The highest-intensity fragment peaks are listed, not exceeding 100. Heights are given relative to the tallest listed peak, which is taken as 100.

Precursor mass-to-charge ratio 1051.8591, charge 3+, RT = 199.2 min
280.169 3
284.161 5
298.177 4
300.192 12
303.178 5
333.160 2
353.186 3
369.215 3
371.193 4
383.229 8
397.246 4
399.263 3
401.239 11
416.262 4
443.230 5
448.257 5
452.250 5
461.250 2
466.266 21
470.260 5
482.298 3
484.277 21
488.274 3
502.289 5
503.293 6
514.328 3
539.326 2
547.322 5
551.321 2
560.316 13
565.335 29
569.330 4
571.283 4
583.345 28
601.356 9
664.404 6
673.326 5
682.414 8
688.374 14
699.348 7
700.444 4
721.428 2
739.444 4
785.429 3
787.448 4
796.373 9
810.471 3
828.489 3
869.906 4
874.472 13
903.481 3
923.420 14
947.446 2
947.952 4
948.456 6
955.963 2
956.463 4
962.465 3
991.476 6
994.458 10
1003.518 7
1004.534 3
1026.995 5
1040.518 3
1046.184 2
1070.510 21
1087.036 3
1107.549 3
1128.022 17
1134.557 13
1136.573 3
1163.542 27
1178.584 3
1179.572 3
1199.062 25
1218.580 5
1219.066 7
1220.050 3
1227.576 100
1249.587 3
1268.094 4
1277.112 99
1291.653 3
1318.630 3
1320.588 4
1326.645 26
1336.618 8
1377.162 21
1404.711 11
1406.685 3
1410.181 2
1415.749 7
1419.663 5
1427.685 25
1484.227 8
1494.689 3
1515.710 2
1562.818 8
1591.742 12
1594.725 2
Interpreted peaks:
- b3, 300.192
- y2, 303.178
- b4-H2O, 383.229
- b4, 401.239
- y3, 416.262
- b5-H2O, 484.277
- b5, 502.289
- y4, 503.293
- y5, 560.316
- b6-H2O, 583.345
- b6, 601.356
- b7-H2O, 682.414
- y6, 688.374
- y7, 787.448
- y15(2+), 796.373
- b9-H2O, 810.471
- b9, 828.489
- y16(2+), 869.906
- y8, 874.472
- y17(2+), 947.952
- y17(2+) 13C, 948.456
- y18(2+), 991.476
- y9, 1003.518
- y19(2+), 1026.995
- prec-NH3(3+), 1046.184
- y20(2+), 1070.510
- y21(2+), 1128.022
- y10, 1134.557
- y22(2+), 1163.542
- y23(2+), 1199.062
- y24-NH3(2+), 1219.066
- y24(2+), 1227.576
- y11, 1249.587
- y25-H2O(2+), 1268.094
- y25(2+), 1277.112
- y26(2+), 1326.645
- y12, 1336.618
- y27(2+), 1377.162
- b15, 1415.749
- y28(2+), 1427.685
- y29(2+), 1484.227
- y14, 1494.689
- b16, 1562.818
- y15, 1591.742
Candidates, best first: {"SVITTVVGAADSASRFPSASDMESVQGSIQR": "99%"}
Elemental formula: C131H217N39O49S
Calculated monoisotopic mass: 3152.5408 Da
Intensity explained: 71%
Bonds covered: 27 of 30
Measured neutral mass: 3152.555 Da
Order not shown by the fragments: S1-V2, S18-A19, Q30-R31

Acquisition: Sample conditions: organism: Synechococcus; treatment: cyanophage infection. Digested with trypsin. Mass spectrometer Q Exactive, fragmentation HCD.